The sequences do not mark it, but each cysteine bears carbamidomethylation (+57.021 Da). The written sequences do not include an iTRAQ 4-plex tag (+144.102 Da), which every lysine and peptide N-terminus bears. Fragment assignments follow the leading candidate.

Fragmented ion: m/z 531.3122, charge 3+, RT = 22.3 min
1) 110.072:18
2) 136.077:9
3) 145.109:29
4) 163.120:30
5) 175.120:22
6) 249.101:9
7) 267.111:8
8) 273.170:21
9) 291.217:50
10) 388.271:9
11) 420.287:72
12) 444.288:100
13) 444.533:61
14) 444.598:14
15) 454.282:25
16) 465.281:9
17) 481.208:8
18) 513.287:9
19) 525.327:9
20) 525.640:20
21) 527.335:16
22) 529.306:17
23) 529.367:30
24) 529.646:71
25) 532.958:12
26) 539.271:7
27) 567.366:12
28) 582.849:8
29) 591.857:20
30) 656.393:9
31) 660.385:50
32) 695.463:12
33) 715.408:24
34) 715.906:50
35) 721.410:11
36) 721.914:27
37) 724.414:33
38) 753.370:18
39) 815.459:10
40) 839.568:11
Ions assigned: 420.287 = y4++; 660.385 = y8++; 291.217 = y1; 145.109 = whole tag; 454.282 = y2; 273.170 = b1; 525.640 = precursor-NH3+++; 591.857 = y7++; 753.370 = b5; 110.072 = H immonium; 527.335 = y6++; 567.366 = y3; 839.568 = y4; 513.287 = b6++; 136.077 = Y immonium; 582.849 = y7-H2O++; 481.208 = int(HEVD); 539.271 = b3
ID: QHEVDKLYK [almost certain]
Mods: only the fixed ones; Formula: C64[13C]9H118N17[15N]3O19; Calculated mass: 1590.9095 Da; Error: +3.3 ppm; Intensity explained: 41%; Bonds covered: 7 of 8; Protein: Vacuolar protein sorting-associated protein 33B (VPS33B, Q9H267); Residues: 60-68; Residues the ladder does not order: V4-D5

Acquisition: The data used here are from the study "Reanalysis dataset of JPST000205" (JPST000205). Source species: Homo sapiens. The sample: strain: HCT116; material: cells; health: colorectal cancer; itraq mix: metastatic clone (116, 117) vs non-metastatic parent clone (114, 115). The peptides come from proteins digested with trypsin. The peptides were measured on LTQ Orbitrap Velos.